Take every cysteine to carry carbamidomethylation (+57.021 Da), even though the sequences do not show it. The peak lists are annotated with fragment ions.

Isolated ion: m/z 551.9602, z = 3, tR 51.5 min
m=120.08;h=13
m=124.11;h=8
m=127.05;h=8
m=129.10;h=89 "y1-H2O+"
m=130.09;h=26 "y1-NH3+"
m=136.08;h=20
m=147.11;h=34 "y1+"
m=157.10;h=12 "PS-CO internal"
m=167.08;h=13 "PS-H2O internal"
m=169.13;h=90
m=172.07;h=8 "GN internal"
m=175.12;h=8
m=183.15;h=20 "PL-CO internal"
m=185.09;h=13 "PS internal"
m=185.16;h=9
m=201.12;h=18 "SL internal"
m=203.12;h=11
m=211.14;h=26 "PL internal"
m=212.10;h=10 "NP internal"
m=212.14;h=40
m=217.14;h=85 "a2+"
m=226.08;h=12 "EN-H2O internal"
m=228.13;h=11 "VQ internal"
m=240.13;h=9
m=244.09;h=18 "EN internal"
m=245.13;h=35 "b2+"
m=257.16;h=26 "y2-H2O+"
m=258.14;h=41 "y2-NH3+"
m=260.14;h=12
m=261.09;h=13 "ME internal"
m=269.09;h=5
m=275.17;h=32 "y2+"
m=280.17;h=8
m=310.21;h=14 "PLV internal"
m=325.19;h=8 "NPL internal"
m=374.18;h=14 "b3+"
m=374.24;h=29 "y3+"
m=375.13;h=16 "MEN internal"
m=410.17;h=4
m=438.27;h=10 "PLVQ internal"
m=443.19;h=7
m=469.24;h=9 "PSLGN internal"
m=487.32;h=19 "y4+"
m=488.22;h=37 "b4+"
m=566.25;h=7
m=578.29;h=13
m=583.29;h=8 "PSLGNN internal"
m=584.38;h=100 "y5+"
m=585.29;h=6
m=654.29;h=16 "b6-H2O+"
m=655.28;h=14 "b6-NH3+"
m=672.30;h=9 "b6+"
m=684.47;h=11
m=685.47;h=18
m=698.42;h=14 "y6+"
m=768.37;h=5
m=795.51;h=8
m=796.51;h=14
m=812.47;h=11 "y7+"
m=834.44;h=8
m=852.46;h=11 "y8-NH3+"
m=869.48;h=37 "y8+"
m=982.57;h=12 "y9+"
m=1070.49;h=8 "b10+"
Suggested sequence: LMENPSLGNNPLVQK
Match probability: 0.99
Other contenders: none
PTMs: none; Chemical formula: C71H120N20O23S; Mass error: +1.9 ppm; Cleavages seen: 12 of 14; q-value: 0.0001; Observed mass: 1652.859 Da

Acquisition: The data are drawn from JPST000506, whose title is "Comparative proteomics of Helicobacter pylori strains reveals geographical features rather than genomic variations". Sample details: organism: Helicobacter pylori. The sample was digested using trypsin.